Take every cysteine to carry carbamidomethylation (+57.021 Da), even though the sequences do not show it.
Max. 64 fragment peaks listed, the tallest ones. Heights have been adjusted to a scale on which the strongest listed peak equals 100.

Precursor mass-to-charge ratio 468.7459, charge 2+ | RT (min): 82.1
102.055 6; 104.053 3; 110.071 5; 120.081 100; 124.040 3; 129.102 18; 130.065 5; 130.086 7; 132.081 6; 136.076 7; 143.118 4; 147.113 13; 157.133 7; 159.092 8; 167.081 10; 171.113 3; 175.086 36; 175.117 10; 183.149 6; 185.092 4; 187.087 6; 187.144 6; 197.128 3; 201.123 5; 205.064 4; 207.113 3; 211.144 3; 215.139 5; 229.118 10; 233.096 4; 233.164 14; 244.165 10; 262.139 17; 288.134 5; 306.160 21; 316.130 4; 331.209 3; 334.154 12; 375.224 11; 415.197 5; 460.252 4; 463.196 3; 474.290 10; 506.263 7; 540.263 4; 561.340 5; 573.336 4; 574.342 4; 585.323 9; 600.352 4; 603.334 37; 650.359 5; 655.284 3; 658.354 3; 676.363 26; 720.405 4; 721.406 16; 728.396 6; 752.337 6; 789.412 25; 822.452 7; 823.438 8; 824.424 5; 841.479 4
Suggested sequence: FWEVIDK
Estimated probability: 99%
PTMs: none; Calculated monoisotopic mass: 935.4753 Da; Precursor error: +2.1 ppm; Matched intensity: 52%; Bonds covered: 6 of 6; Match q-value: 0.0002; Measured neutral mass: 935.477 Da
Peak assignments:
102.055	Imm-E
120.081	Imm-F
129.102	y1-H2O
130.086	y1-NH3
147.113	y1
159.092	Imm-W
201.123	internal EV-CO
229.118	internal EV
262.139	y2
288.134	internal WE-CO
306.160	a2
316.130	internal WE
334.154	b2
375.224	y3
415.197	internal WEV
463.196	b3
474.290	y4
585.323	y5-H2O
603.334	y5
789.412	y6

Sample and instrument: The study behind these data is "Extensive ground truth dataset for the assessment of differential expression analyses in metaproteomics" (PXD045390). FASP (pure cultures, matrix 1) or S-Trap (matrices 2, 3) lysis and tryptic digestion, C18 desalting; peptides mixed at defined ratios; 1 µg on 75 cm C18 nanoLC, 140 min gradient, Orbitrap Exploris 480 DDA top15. Digest: trypsin. Tandem mass spectra were obtained on Orbitrap Exploris 480 by means of HCD fragmentation.